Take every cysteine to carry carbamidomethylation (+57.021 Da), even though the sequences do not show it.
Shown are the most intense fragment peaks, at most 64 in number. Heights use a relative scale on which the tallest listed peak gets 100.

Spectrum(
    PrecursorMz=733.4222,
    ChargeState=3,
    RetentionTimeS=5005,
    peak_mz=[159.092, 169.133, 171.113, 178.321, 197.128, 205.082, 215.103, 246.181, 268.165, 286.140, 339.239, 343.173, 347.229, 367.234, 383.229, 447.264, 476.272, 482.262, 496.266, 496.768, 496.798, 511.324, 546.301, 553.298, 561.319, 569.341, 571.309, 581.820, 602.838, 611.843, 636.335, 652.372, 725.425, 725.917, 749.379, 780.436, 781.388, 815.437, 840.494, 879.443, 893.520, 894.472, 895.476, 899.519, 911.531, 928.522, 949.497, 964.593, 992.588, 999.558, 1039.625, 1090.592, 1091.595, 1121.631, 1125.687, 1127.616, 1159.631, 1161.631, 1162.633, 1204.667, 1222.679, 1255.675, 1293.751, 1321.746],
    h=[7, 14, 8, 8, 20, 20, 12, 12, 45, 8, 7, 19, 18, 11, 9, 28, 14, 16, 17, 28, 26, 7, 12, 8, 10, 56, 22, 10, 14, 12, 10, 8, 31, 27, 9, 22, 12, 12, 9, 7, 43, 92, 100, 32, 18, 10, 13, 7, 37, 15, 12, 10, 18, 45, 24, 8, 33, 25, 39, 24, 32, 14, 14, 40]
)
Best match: VRIETLQAKPLSITSELSGR
Match confidence: probable, 90%
Modifications: none
Chemical formula: C95H168N28O31
Theoretical neutral mass: 2197.2430 Da
Error: +0.8 ppm
Explained intensity: 14%
Neutral mass: 2197.245 Da
Order not fixed by the main ion series: V1-Q7, P10-L11, S12-I13, T14-R20
Assignments: 447.26: b8-H2O^2+, 571.31: y11-H2O^2+, 749.38: y7, 840.49: b7, 893.52: b8-H2O, 911.53: b8, 949.50: y9, 1039.63: b9, 1159.63: y11

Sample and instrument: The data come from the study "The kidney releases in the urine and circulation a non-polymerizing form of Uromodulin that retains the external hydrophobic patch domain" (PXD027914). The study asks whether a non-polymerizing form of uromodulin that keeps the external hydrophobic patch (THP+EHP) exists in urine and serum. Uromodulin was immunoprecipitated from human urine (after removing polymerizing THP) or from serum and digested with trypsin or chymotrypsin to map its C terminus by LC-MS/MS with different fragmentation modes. Experimental condition: organism: Homo sapiens; method: Orbitrap Fusion Lumos, trypsin digest, EThcD. enzyme=trypsin. Dissociation method: HCD.